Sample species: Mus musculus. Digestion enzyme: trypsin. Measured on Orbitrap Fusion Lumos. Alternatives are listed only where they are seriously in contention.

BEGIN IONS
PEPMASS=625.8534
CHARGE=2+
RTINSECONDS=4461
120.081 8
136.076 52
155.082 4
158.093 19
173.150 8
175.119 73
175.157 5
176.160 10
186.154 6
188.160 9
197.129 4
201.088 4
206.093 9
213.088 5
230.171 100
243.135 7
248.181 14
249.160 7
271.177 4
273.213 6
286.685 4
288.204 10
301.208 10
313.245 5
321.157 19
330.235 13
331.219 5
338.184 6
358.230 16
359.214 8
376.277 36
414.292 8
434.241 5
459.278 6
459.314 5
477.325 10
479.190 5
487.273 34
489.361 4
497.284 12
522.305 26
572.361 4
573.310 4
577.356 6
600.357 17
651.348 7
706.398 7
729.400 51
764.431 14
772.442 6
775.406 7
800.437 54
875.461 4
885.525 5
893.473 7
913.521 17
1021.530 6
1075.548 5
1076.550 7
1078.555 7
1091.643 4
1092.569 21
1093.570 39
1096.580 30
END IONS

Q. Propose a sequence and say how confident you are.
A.
- (+229.16)-QEIEALYR - confident

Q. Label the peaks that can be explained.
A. 136.076 imm Y | 158.093 y1-NH3 | 175.119 y1 | 201.088 internal EA | 230.171 intact tag | 243.135 internal EI | 321.157 y2-NH3 | 330.235 a1 | 338.184 y2 | 358.230 b1 | 434.241 y3-NH3 | 459.278 a2 | 487.273 b2 | 522.305 y4 | 572.361 a3 | 600.357 b3 | 651.348 y5 | 729.400 b4 | 764.431 y6 | 772.442 a5 | 800.437 b5 | 875.461 y7-H2O | 885.525 a6 | 893.473 y7 | 913.521 b6

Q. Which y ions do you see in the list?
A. y1, y2, y4, y5, y6 and y7.